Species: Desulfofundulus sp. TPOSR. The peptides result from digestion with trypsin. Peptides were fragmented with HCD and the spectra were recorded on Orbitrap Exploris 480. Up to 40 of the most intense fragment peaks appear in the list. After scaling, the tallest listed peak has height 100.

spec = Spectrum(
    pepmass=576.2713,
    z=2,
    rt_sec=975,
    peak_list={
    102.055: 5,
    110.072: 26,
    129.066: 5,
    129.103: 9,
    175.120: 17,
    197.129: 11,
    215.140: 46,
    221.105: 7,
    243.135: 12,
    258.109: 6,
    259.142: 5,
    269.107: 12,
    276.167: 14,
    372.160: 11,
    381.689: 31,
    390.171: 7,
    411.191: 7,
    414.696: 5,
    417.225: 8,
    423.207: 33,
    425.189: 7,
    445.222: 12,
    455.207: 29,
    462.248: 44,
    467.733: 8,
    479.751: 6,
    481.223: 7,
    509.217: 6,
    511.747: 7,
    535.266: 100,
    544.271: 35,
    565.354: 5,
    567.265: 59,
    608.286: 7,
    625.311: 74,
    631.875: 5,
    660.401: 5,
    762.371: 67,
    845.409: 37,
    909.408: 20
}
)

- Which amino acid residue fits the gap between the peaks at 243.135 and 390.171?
  Observed difference: 147.036. Matching residue: methionine (M) with oxidation. Residue mass: 147.035.

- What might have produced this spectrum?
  {"EIM[+15.9949]HYWTR": "secure"}

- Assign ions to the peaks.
  625.311 -> y4+ | 762.371 -> y5+ | 567.265 -> prec-H2O++ | 215.140 -> a2+ | 462.248 -> y3+ | 845.409 -> y6-CH4SO+ | 544.271 -> prec-CH4SO++ | 423.207 -> y6-CH4SO++ | 381.689 -> y5++ | 455.207 -> y6++ | 110.072 -> immonium H | 909.408 -> y6+ | 175.120 -> y1+ | 276.167 -> y2+ | 243.135 -> b2+ | 445.222 -> y3-NH3+ | 372.160 -> b3-H2O+ | 511.747 -> y7++ | 390.171 -> b3+ | 608.286 -> y4-NH3+ | 479.751 -> y7-CH4SO++ | 509.217 -> b4-H2O+ | 102.055 -> a1+ | 259.142 -> y2-NH3+

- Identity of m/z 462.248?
  m/z 462.248 represents y3+, namely the last 3 residues (WTR), charge 1+.

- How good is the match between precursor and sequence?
  The calculated m/z is 576.2688, so the error is +4.4 ppm.

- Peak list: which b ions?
  b2 and b3.

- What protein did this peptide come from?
  Ferredoxin oxidoreductase (GFC01_08280, A0A6N7IS17, Desulfofundulus thermobenzoicus), residues 42 to 49; it is shared, with other genes numbering 1.